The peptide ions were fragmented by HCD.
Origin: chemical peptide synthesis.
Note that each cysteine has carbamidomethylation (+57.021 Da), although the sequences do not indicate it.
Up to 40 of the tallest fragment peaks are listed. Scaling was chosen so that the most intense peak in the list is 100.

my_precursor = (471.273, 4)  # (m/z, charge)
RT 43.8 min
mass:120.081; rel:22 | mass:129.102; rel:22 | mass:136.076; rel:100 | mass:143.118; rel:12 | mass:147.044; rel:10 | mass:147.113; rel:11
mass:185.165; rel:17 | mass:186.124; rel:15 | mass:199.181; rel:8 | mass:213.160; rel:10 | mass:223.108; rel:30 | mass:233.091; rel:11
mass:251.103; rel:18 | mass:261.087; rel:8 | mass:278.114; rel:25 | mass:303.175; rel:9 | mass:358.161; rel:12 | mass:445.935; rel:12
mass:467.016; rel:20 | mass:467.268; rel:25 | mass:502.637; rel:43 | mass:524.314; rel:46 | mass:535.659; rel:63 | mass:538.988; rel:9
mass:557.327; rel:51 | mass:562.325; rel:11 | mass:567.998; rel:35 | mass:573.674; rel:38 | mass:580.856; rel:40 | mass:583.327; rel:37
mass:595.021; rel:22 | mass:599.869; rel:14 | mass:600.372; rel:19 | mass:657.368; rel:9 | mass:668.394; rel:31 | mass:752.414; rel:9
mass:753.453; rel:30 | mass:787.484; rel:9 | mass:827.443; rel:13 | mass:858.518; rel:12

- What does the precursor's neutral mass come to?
  Result 1881.063 Da; calc: (m/z − 1.00728) × 4.

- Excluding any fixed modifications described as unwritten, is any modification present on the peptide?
  No.

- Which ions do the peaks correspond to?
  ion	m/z
y1 +K	147.113
y6	787.484
y7 +A	858.518
y10++ +NLL	599.869
y11++ +H	668.394
y11+++	445.935
y13++ +GI	753.453
y13+++	502.637
y14+++ +V	535.659
y15+++ +N	573.674
b2 +YN	278.114
y1-H2O	129.102
b2-NH3	261.087
prec-NH3++++	467.016
imm. Y	136.076
prec-NH3++++ iso1	467.268
y10++ iso1	600.372

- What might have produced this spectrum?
  YNVGIHNLLAYVKHLK 0.99

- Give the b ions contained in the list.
  b2.

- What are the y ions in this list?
  y1, y6, y7, y10, y11, y13, y14 and y15.

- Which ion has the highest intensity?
  m/z 136.076 is imm. Y: the immonium ion of tyrosine.

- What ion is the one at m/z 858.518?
  The peak at m/z 858.518 is the ion y7, which here means the last 7 residues (AYVKHLK), charge 1+.